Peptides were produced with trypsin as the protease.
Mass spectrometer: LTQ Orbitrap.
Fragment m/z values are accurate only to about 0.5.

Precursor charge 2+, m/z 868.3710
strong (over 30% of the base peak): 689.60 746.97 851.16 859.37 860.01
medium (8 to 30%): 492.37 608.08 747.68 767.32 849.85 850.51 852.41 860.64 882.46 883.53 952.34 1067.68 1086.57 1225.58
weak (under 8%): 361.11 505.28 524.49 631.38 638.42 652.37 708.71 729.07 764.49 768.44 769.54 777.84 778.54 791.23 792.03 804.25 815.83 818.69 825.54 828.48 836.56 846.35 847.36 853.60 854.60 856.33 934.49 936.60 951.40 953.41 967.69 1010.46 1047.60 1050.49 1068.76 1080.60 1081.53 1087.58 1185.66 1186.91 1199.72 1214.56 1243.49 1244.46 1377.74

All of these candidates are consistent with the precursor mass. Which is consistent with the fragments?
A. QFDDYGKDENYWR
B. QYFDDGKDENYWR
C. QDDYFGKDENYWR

Selected: C, QDDYFGKDENYWR. Match counts for b and y ions: 10 for A, 10 for B and 15 for C.

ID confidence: near certain, 99%
Fragment matches: 859.37 -> p-H2O++, 689.60 -> y(10)++, 746.97 -> y(11)++, 767.32 -> y(5), 882.46 -> y(6), 1067.68 -> y(8), 952.34 -> b(8)-NH3, 608.08 -> y(9)++, 883.53 -> y(6) isotope, 638.42 -> y(4), 1068.76 -> y(8) isotope, 505.28 -> b(4)-NH3, 836.56 -> b(7)-H2O, 768.44 -> y(5) isotope, 1214.56 -> y(9), 524.49 -> y(3), 1050.49 -> y(8)-NH3, 953.41 -> b(8)-NH3 isotope, 1010.46 -> y(7), 1377.74 -> y(10), 361.11 -> y(2), 951.40 -> b(8)-H2O, 1081.53 -> b(9)-NH3, 652.37 -> b(5)-NH3, 1080.60 -> b(9)-H2O